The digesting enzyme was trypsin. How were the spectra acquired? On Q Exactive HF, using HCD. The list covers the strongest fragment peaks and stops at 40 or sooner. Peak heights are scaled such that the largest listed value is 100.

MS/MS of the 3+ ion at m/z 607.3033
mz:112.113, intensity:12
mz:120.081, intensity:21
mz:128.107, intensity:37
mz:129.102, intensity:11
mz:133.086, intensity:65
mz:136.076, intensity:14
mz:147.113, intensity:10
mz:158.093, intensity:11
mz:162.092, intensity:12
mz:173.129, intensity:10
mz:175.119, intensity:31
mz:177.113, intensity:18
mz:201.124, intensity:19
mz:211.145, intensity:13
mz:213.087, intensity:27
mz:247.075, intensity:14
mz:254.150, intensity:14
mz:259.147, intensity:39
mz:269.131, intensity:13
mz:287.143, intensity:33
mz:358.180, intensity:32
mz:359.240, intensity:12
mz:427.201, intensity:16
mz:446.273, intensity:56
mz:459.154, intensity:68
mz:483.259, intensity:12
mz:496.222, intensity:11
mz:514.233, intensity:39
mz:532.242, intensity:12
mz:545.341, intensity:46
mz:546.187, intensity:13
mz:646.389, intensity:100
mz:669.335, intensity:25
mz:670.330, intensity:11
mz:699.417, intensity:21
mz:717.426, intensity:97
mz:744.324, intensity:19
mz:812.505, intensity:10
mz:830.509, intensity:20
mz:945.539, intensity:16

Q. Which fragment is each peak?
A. {"a1": 112.113, "y1-17": 158.093, "int TV-28": 173.129, "y1": 175.119, "int TV": 201.124, "int PD": 213.087, "int DM": 247.075, "a2": 259.147, "b2-18": 269.131, "b2": 287.143, "b3": 358.180, "y3": 359.240, "b4-18": 427.201, "y4": 446.273, "int PDMD": 459.154, "b5-18": 514.233, "b5": 532.242, "y5": 545.341, "y6": 646.389, "y7-18": 699.417, "y7": 717.426, "b7": 744.324, "y8-18": 812.505, "y8": 830.509, "y9": 945.539}

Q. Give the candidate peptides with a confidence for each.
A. [Delta:H(2)C(2)]-IM[Oxidation]ASSPDMDLATVSALR (probable)

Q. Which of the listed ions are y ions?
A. y1, y3, y4, y5, y6, y7, y8 and y9.

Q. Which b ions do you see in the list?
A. b2, b3, b5 and b7.

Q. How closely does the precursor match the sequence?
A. The theoretical m/z is 607.3025, which gives an error of +1.4 ppm.

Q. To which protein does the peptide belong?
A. Pyrroline-5-carboxylate reductase 1, mitochondrial (PYCR1, P32322), residues 30 to 46.